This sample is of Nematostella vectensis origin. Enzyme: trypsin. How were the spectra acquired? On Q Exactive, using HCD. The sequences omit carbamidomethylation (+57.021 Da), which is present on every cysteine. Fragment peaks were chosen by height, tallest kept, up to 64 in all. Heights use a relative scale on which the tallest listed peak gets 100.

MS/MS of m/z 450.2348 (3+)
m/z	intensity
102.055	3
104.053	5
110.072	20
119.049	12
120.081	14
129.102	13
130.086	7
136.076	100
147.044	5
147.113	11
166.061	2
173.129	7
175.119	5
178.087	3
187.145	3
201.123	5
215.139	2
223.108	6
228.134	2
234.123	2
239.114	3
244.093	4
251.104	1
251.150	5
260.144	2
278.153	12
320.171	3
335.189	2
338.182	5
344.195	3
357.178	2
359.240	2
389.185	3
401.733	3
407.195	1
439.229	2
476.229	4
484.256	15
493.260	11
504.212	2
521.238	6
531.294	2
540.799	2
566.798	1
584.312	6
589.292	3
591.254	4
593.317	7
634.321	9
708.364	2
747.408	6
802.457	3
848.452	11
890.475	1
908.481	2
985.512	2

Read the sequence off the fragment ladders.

For the precursor at m/z 450.2348 in charge state 3+, the neutral mass is 1347.683 Da.

In the y series, reading runs from the C-terminus and begins at water plus a proton (19.018):
y1 147.113: +128.095 = K
y2 278.153: +131.040 = M
y3 407.195: +129.042 = E
y4 521.238: +114.043 = N
y5 634.321: +113.083 = L/I
y6 747.408: +113.087 = L/I
y7 848.452: +101.044 = T
y8 985.512: +137.060 = H
From the final y ion to the full peptide (MH+): 363.18 = a gap of unknown composition

Putting the steps together: [363.18 Da]HTLLNEMK. This is not a full sequence. Each L may be isoleucine.

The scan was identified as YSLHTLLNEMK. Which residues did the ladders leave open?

YSL weighs 363.179, for the gap of 363.18.
The peptide's calculated mass is 1347.686 Da.

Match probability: 99%
Marked peaks:
147.11,y1 +K
278.15,y2 +M
407.20,y3 +E
521.24,y4 +N
634.32,y5 +L
747.41,y6 +L
848.45,y7 +T
985.51,y8 +H
493.26,y8(2+)
593.32,y10(2+) +SL
251.10,b2 +YS
129.10,y1-18
130.09,y1-17
260.14,y2-18
389.19,y3-18
504.21,y4-17
484.26,y8-18(2+)
540.80,y9-18(2+)
584.31,y10-18(2+)
223.11,a2
173.13,int(SL-28)
187.15,int(TL-28)
201.12,int(SL)
215.14,int(TL)
228.13,int(LN)
239.11,int(HT)
244.09,int(NE)
251.15,int(LH)
320.17,int(SLH-18)
338.18,int(SLH)
357.18,int(LNE)
439.23,int(SLHT)
102.06,imm. E
104.05,imm. M
110.07,imm. H
136.08,imm. Y